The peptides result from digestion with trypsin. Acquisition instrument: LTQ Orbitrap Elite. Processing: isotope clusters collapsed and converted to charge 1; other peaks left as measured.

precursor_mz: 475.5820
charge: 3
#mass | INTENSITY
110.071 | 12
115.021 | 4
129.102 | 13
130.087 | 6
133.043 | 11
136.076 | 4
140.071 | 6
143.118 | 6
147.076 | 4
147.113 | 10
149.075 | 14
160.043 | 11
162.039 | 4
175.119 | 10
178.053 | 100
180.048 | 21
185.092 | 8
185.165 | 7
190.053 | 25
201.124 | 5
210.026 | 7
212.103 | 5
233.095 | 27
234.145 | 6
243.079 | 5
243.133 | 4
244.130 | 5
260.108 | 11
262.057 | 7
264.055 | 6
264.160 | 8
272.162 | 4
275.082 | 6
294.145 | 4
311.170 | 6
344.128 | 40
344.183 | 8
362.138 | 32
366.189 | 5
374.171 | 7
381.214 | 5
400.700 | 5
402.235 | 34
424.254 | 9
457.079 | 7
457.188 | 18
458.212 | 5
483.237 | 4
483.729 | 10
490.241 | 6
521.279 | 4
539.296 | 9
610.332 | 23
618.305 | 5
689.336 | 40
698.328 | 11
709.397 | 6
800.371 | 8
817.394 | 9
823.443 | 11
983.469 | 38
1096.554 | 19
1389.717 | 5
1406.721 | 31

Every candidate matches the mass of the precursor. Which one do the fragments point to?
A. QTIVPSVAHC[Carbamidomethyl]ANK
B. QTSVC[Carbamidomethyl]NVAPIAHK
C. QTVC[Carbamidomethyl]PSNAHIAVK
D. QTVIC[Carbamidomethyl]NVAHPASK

D, peptide QTVIC[Carbamidomethyl]NVAHPASK.

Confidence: 99%
Fragment ions: y1 at 147.113, y2 at 234.145, y4 at 402.235, y5 at 539.296, y6 at 610.332, y7 at 709.397, y8 at 823.443, y9 at 983.469, y10 at 1096.554, y10³⁺ at 366.189, y1-H2O at 129.102, y1-NH3 at 130.087, y5-H2O at 521.279, y9-H2O²⁺ at 483.237, y9-NH3²⁺ at 483.729, b2-H2O at 212.103, b3-H2O at 311.170, b4-H2O at 424.254, b6-H2O at 698.328, imm(H) at 110.071, imm(C(cam)) at 133.043